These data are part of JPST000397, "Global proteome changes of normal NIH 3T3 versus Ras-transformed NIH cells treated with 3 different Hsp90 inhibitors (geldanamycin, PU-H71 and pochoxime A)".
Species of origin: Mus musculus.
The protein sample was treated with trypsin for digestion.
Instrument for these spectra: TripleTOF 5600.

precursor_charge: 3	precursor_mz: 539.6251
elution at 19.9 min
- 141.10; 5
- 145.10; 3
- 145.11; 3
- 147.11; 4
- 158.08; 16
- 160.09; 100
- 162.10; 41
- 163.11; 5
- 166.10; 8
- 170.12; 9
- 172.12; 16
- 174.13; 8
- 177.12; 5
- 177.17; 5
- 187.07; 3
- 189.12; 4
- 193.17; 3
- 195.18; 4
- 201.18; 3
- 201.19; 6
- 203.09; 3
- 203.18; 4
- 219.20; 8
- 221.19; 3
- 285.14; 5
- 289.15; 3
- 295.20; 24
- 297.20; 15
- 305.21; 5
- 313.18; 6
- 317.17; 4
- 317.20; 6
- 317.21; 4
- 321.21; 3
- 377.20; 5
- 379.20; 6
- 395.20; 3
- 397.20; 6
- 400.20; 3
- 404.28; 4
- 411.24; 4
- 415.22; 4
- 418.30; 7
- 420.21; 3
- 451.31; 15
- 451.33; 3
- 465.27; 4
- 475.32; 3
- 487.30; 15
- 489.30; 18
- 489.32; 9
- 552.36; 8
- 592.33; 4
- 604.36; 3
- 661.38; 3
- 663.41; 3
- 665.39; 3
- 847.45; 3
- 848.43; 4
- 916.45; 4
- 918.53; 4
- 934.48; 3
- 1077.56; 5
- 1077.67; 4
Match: (+304.21)-LGEGEGSMTK(+304.21)
Confidence: 0.90
PTMs: an iTRAQ 8-plex tag on the N-terminus and an iTRAQ 8-plex tag on K10
Chemical formula: C54[13C]14H117N17[15N]2O23S
Monoisotopic mass: 1615.8701 Da
Fragment ions: 451.31 y(1)+; 552.36 y(2)+; 418.30 b(1)+; 475.32 b(2)+; 847.45 b(6)+; 665.39 y(3)-H2O+; 604.36 b(3)+; 661.38 b(4)+; 934.48 b(7)+